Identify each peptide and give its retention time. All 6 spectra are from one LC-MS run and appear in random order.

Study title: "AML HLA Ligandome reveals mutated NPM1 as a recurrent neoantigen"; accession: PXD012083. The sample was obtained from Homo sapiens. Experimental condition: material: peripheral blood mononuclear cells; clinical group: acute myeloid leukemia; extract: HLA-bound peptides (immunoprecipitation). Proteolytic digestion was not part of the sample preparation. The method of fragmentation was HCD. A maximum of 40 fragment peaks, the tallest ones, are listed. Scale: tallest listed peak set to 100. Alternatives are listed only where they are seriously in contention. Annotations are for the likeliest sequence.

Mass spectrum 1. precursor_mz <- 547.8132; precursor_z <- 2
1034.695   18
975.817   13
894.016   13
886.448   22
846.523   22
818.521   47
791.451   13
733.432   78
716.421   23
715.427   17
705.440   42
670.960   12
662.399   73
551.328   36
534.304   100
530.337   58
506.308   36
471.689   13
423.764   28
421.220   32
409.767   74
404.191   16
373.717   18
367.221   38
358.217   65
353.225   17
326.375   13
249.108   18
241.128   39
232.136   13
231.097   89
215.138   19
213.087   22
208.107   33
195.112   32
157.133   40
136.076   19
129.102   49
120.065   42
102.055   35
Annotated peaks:
120.07  y1 +T
249.11  y2 +E
421.22  b3 +TRY
534.30  b4 +I
662.40  b5 +K
733.43  b6 +A
367.22  b6^2
846.52  b7 +L
423.76  b7^2
102.06  y1-H2O
231.10  y2-H2O
241.13  b2-NH3
404.19  b3-NH3
715.43  b6-H2O
358.22  b6-H2O^2
506.31  a4
705.44  a6
818.52  a7
136.08  immonium Y
Peptide call: TRYIKALET
Estimated confidence: very high
Close rivals: none in contention
Eluted at 57.0 min

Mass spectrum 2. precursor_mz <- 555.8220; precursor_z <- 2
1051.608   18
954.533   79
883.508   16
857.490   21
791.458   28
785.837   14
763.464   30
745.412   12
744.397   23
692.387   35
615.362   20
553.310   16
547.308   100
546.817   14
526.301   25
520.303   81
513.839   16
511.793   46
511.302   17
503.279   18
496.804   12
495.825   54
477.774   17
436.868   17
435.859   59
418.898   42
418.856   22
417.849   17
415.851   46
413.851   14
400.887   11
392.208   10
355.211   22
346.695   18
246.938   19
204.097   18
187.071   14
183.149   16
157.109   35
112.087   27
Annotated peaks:
204.10  y2 +NA
615.36  y6
744.40  y7 +E
857.49  y8 +I
954.53  y9 +P
477.77  y9^2
553.31  b5
355.21  b6^2 +R
511.30  b9^2 +VVN
187.07  y2-NH3
692.39  b6-NH3
346.70  b6-NH3^2
791.46  b7-NH3
546.82  p-H2O^2
547.31  p-NH3^2
112.09  immonium R-NH3
Peptide call: RPIEGRVVNA
Estimated confidence: very high
Close rivals: none in contention
Eluted at 37.7 min

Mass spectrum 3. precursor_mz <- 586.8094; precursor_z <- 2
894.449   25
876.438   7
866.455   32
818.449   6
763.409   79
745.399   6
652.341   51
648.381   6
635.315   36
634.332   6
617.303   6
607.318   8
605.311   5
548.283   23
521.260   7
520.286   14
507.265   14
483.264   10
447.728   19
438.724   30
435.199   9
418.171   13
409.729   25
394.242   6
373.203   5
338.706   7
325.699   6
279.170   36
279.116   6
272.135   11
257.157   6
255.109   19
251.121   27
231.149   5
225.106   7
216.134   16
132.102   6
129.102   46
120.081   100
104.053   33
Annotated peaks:
132.10  y1 +L
279.17  y2 +F
272.14  b2 +DR
435.20  b3 +Y
548.28  b4 +I
635.32  b5 +S
763.41  b6 +K
894.45  b7 +M
447.73  b7^2
521.26  b8^2 +F
520.29  y8-H2O^2
255.11  b2-NH3
418.17  b3-NH3
617.30  b5-H2O
745.40  b6-H2O
373.20  b6-H2O^2
876.44  b7-H2O
438.72  b7-H2O^2
607.32  a5
866.46  a7
216.13  internal SK
251.12  internal MF-CO
279.12  internal MF
104.05  immonium M
120.08  immonium F
Peptide call: DRYISKMFL
Estimated confidence: very high
Close rivals: none in contention
Eluted at 106.6 min

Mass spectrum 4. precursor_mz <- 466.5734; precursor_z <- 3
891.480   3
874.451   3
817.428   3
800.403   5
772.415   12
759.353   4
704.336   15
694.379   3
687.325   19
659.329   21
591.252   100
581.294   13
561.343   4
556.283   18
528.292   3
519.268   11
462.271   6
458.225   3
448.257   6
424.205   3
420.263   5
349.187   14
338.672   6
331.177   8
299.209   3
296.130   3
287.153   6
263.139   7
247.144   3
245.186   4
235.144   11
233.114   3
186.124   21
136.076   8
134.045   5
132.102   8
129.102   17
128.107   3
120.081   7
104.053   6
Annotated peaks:
134.05  y1 +D
233.11  y2 +V
581.29  y5 +GKY
694.38  y6 +L
591.25  b5
296.13  b5^2
704.34  b6 +I
817.43  b7 +L
874.45  b8 +G
287.15  b2-NH3
800.40  b7-NH3
186.12  internal GK
235.14  internal YV-CO
263.14  internal YV
299.21  internal LGK
349.19  internal GKY
448.26  internal GKYV
462.27  internal LGKY
120.08  immonium F
136.08  immonium Y
Peptide call: FRDGDILGKYVD
Estimated confidence: very high
Close rivals: none in contention
Eluted at 101.2 min

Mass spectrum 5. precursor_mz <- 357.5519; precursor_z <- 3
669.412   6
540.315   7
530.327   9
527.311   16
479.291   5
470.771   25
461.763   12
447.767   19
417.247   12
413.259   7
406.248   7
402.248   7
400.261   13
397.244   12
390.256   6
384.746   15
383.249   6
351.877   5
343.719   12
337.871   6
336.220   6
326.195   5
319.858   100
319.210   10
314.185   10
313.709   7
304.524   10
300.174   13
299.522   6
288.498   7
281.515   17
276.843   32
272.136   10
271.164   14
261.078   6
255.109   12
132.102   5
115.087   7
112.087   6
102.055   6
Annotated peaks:
132.10  y1 +L
417.25  y3 +RE
530.33  y4 +I
343.72  y5^2 +R
400.26  y6^2 +L
319.21  y7^3 +R
272.14  b2 +DR
271.16  b4^2 +LR
255.11  b2-NH3
397.24  b6-NH3^2
461.76  b7-NH3^2
351.88  p-NH3^3
102.06  immonium E
112.09  immonium R-NH3
Peptide call: DRLRIREL
Estimated confidence: very high
Close rivals: none in contention
Eluted at 62.5 min

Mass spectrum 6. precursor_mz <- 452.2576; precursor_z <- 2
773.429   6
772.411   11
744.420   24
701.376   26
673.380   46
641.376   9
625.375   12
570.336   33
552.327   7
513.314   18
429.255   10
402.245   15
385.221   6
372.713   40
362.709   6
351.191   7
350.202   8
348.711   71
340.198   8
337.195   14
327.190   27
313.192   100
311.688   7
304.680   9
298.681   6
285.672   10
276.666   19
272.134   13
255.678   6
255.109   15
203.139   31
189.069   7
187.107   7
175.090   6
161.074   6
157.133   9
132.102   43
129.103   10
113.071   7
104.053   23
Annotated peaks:
132.10  y1 +L
203.14  y2 +A
272.13  b2 +DR
385.22  b3 +L
513.31  b4 +K
570.34  b5 +G
285.67  b5^2
701.38  b6 +M
351.19  b6^2
772.41  b7 +A
255.11  b2-NH3
552.33  b5-H2O
276.67  b5-H2O^2
673.38  a6
744.42  a7
104.05  immonium M
Peptide call: DRLKGMAL
Estimated confidence: very high
Close rivals: none in contention
Eluted at 64.1 min